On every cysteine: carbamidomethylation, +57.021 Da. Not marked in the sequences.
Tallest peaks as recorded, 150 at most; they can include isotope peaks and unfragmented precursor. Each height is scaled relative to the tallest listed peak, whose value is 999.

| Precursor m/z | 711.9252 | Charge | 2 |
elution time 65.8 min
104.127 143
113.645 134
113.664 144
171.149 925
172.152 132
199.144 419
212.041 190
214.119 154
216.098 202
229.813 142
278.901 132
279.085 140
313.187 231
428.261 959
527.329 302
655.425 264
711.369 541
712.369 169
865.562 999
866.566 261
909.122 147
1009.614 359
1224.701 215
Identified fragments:
ion	m/z
y4	428.261
y5 +V	527.329
y6 +K	655.425
y8 +PI	865.562
y10 +GS	1009.614
y12 +NT	1224.701
b2 +VV	199.144
b3 +N	313.187
a2	171.149
VN internal	214.119
NT internal	216.098
a2 isotope	172.152
y8 isotope	866.566
Match: VVNTGSPIKVPVGR (0.99)
PTMs: none; Molecular formula: C63H111N19O18; Theoretical neutral mass: 1421.8354 Da; Share of listed intensity explained: 74%; Backbone bonds with an ion: 7 of 13; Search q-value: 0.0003; Residues whose order the peaks leave open: G5-S6, P7-I8, P11-R14

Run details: Organism(s): Chlamydomonas reinhardtii. The digesting enzyme was trypsin. Spectra from Q Exactive.